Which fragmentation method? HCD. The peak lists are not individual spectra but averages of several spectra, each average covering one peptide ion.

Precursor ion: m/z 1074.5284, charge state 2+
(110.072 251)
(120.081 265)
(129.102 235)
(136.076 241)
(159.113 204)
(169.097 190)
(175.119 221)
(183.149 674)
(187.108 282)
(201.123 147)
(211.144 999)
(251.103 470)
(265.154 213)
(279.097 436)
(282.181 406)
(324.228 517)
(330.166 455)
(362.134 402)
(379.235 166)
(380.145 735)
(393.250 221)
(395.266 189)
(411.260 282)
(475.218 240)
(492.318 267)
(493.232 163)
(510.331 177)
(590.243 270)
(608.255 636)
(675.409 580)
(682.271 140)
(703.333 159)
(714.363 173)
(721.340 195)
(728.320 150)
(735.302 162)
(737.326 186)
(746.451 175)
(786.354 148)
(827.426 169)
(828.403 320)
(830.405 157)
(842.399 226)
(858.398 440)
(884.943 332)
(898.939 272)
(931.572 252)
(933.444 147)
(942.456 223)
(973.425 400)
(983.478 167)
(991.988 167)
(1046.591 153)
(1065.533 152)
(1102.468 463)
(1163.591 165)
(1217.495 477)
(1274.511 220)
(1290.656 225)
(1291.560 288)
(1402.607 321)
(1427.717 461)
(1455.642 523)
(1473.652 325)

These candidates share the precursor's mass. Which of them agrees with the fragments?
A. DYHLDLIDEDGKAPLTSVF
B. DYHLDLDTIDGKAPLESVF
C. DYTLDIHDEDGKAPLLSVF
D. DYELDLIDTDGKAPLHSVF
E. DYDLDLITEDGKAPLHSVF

DYTLDIHDEDGKAPLLSVF (C). Looking at matched b and y ions, we get 6 for A, 6 for B, 25 for C, 6 for D and 7 for E.

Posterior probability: 99%
Annotation: {"110.072": "H immonium", "120.081": "F immonium", "136.076": "Y immonium", "159.113": "int(SV-CO)", "169.097": "int(AP)", "183.149": "int(PL-CO)", "187.108": "int(SV)", "201.123": "int(LS)", "211.144": "int(PL)", "251.103": "a2", "265.154": "y2", "279.097": "b2", "282.181": "int(APL)", "324.228": "int(PLL)", "330.166": "int(TLD)", "362.134": "b3-H2O", "380.145": "b3", "395.266": "int(APLL)", "411.260": "int(PLLS)", "475.218": "b4-H2O", "493.232": "b4", "510.331": "int(PLLSV)", "590.243": "b5-H2O", "608.255": "b5", "675.409": "y6", "703.333": "b6-H2O", "714.363": "y13 2+", "721.340": "b6", "728.320": "b13-H2O 2+", "737.326": "b13 2+", "746.451": "y7", "830.405": "a7", "842.399": "b15 2+", "858.398": "b7", "898.939": "b16 2+", "931.572": "y9", "933.444": "b17-H2O 2+", "942.456": "b17 2+", "973.425": "b8", "983.478": "b18-NH3 2+", "991.988": "b18 2+", "1046.591": "y10", "1065.533": "prec-H2O 2+", "1102.468": "b9", "1217.495": "b10", "1274.511": "b11", "1290.656": "y12", "1402.607": "b12", "1427.717": "y13", "1455.642": "b13-H2O", "1473.652": "b13"}